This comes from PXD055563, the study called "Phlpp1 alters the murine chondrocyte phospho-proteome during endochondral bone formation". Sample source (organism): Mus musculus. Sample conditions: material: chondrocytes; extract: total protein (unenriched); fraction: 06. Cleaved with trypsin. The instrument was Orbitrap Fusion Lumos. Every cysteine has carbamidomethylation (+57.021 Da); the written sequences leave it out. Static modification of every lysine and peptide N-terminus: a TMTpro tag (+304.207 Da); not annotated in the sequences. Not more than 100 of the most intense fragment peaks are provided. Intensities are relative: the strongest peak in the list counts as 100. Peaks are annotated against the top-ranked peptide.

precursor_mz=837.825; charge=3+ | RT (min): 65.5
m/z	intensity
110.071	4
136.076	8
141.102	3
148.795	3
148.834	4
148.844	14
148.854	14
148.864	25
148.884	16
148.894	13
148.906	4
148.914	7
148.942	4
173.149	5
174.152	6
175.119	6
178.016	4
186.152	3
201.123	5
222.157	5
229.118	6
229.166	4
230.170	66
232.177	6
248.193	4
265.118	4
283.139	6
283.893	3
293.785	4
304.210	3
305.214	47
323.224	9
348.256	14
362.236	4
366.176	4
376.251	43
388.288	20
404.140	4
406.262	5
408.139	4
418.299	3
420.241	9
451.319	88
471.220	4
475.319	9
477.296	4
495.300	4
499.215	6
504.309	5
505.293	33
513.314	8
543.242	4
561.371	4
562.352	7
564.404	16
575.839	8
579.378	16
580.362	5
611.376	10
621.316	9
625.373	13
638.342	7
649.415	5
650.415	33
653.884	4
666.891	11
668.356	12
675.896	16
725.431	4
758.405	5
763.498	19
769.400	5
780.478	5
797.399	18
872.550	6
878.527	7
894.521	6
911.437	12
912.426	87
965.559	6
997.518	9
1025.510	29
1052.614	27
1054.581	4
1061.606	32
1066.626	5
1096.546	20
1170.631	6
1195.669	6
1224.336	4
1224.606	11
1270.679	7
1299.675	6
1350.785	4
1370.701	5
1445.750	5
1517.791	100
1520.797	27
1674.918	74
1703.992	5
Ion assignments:
m/z 451.319: y1 +K
m/z 564.404: y2 +I
m/z 780.478: y4 +SE
m/z 894.521: y5 +N
m/z 965.559: y6 +A
m/z 420.241: b1 +D
m/z 621.316: b3 +SN
m/z 575.839: b5++ +KP
m/z 625.373: b6++ +V
m/z 1350.785: b7 +T
m/z 675.896: b7++
m/z 725.431: b8++ +V
m/z 666.891: b7-H2O++
m/z 305.214: cleaved tag
Proposed sequence: DSNKPVTVPANSEIK
Match probability: 90%
Monoisotopic mass: 2510.4526 Da | Intensity explained: 18%